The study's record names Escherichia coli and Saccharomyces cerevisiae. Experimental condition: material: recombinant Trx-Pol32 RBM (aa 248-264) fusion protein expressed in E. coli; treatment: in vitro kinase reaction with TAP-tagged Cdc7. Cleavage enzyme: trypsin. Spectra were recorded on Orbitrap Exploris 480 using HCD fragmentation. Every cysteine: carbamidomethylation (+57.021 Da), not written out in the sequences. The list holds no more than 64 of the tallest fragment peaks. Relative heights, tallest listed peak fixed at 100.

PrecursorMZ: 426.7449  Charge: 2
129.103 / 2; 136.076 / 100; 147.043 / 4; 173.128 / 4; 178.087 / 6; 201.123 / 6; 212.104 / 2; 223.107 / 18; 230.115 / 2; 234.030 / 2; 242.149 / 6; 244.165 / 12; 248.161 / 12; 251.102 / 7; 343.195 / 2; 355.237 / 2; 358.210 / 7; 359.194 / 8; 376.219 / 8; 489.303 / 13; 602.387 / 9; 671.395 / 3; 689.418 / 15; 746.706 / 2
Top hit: YSIIQTK
Estimated probability: 0.98
PTMs: none | Calculated mass: 851.4753 Da | Explained intensity: 88% | Measured neutral mass: 851.475 Da | Order taken from the database: T6-K7
Identified fragments: 129.10 [y1-H2O] | 136.08 [Imm-Y] | 173.13 [SI-CO internal] | 201.12 [SI internal] | 212.10 [QT-H2O internal] | 223.11 [a2] | 230.12 [QT internal] | 242.15 [IQ internal] | 248.16 [y2] | 251.10 [b2] | 343.20 [IQT internal] | 358.21 [y3-H2O] | 359.19 [y3-NH3] | 376.22 [y3] | 489.30 [y4] | 602.39 [y5] | 689.42 [y6]